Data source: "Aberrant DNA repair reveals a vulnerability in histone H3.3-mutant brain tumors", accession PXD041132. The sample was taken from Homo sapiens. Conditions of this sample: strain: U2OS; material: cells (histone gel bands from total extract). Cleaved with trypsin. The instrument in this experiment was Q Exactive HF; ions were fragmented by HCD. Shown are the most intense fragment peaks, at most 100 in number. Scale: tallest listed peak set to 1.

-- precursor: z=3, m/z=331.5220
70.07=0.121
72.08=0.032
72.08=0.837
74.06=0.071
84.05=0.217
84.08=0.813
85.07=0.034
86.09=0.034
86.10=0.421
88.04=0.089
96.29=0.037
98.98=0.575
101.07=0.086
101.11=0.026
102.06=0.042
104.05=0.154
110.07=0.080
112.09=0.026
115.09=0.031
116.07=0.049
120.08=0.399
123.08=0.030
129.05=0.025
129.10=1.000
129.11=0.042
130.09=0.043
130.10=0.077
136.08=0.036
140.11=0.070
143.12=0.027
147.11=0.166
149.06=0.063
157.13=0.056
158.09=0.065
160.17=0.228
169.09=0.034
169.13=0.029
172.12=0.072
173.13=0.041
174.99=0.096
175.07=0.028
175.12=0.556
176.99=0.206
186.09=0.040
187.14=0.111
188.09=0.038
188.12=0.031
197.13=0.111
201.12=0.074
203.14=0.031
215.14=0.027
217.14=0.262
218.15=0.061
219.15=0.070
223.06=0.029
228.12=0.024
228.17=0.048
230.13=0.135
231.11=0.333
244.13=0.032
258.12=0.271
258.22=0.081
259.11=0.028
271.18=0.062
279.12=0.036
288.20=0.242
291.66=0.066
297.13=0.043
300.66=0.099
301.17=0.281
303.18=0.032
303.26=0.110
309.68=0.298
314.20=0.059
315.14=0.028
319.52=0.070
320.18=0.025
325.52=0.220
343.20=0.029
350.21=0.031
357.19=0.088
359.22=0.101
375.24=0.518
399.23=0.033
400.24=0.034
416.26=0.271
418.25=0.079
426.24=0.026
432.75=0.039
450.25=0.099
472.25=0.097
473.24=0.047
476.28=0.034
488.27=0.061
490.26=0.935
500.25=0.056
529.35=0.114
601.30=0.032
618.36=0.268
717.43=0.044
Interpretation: QFVKDSIR (0.99)
Modifications: none
Elemental formula: C44H73N13O13
Calculated monoisotopic mass: 991.5451 Da
Precursor error: -0.9 ppm
Intensity explained: 55%
Protein match: Protein transport protein Sec61 subunit gamma (SEC61G, P60059)
Residues: 13-20
Neutral mass: 991.544 Da
Order taken from the database: none
Fragment matches: 175.12 y1; 288.20 y2; 375.24 y3; 188.12 y3^2; 490.26 y4; 618.36 y5; 309.68 y5^2; 717.43 y6; 359.22 y6^2; 432.75 y7^2; 158.09 y1-NH3; 271.18 y2-NH3; 472.25 y4-H2O; 301.17 y5-NH3^2; 350.21 y6-H2O^2; 258.12 b2-H2O; 259.11 b2-NH3; 357.19 b3-H2O; 601.30 b5-NH3; 300.66 b5-H2O^2; 101.07 a1; 325.52 prec-H2O^3; 173.13 internal SI-CO; 201.12 internal SI; 228.17 internal VK; 244.13 internal KD; 343.20 internal VKD; 72.08 immonium V; 84.05 immonium Q-NH3; 84.08 immonium K-NH3; 86.10 immonium L/I; 88.04 immonium D; 101.11 immonium K; 112.09 immonium R-NH3; 120.08 immonium F; 129.11 immonium R